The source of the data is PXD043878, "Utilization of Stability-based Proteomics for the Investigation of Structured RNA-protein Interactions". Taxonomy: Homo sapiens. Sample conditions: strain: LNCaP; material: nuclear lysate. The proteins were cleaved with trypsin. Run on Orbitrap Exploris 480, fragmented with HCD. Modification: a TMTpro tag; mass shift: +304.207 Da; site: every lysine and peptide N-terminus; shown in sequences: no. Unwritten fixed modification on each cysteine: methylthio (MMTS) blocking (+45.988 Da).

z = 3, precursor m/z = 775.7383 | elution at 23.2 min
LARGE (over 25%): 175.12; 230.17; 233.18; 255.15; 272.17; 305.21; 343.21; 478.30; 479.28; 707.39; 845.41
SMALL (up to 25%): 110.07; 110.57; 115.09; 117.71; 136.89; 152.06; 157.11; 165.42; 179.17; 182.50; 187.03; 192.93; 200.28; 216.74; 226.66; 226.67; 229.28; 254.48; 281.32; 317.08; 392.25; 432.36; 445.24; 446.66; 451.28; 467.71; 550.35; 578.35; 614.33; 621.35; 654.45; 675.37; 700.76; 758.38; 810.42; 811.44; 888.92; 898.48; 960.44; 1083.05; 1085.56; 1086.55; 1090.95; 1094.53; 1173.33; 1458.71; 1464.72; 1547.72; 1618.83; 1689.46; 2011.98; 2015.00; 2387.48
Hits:
1) SSVEPEKDSGSAAEAPR: 0.99
Calculated monoisotopic mass: 2324.2105 Da; Precursor error: -7.5 ppm; Intensity explained: 38%; Source protein: SR-related and CTD-associated factor 4 (SCAF4, O95104); Protein positions: 1131-1147; Taxon: Homo sapiens; Observed mass: 2324.193 Da
Interpreted peaks: 157.11 (y1-H2O) | 175.12 (y1) | 255.15 (y2-NH3) | 272.17 (y2) | 305.21 (whole tag) | 343.21 (y3) | 392.25 (b1) | 451.28 (a2) | 479.28 (b2) | 550.35 (a3) | 578.35 (b3) | 614.33 (y6) | 707.39 (b4) | 758.38 (y8) | 845.41 (y9) | 960.44 (y10) | 1618.83 (y13)